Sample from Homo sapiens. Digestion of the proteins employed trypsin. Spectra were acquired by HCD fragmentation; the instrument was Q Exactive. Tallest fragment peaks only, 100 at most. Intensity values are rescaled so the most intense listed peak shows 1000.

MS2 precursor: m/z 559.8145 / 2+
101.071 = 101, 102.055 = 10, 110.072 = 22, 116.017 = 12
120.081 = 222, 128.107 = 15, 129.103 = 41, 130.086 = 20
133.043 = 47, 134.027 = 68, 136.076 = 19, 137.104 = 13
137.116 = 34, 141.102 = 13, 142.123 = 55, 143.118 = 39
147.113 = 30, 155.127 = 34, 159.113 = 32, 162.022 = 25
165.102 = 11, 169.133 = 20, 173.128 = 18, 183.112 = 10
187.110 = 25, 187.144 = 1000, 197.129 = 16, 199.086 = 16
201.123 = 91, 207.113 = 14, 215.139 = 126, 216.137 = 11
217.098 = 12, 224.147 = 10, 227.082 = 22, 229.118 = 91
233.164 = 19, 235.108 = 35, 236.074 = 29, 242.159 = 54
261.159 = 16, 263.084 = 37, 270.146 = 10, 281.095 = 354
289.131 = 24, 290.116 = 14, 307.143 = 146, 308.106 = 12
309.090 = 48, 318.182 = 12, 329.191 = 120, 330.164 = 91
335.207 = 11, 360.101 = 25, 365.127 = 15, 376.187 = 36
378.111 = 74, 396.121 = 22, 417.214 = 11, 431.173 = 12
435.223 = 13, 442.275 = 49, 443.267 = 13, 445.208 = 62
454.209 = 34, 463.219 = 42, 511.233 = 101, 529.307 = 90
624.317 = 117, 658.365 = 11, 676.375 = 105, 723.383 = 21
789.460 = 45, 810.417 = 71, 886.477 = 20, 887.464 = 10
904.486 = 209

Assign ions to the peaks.
y1 +K(+8) at 155.127 | y2 +S at 242.159 | y3 +S at 329.191 | y4 +L at 442.275 | y5 +S at 529.307 | y6 +F at 676.375 | y7 +I at 789.460 | y8 +D at 904.486 | b2 +TI at 215.139 | b3 +D at 330.164 | y1-H2O at 137.116 | y2-H2O at 224.147 | y6-H2O at 658.365 | y8-H2O at 886.477 | y8-NH3 at 887.464 | b2-H2O at 197.129 | a2 at 187.144 | int(SL-CO) at 173.128 | int(SL-H2O) at 183.112 | int(SL) at 201.123 | int(FS-CO) at 207.113 | int(FS-H2O) at 217.098 | int(ID) at 229.118 | int(IF-CO) at 233.164 | int(FS) at 235.108 | int(IF) at 261.159 | int(DIF) at 376.187 | int(FSLS) at 435.223 | int(DIFS) at 463.219 | F immonium at 120.081

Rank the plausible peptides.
{"TIDIFSLSSK(+8)": "99%"}

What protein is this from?
Zinc finger MYM-type protein 1 (ZMYM1, Q5SVZ6), residues 883 to 892.

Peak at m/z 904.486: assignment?
m/z 904.486 represents y8, namely the last 8 residues (DIFSLSSK), charge 1+.

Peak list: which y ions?
y1, y2, y3, y4, y5, y6, y7 and y8.

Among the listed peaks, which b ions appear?
b2 and b3.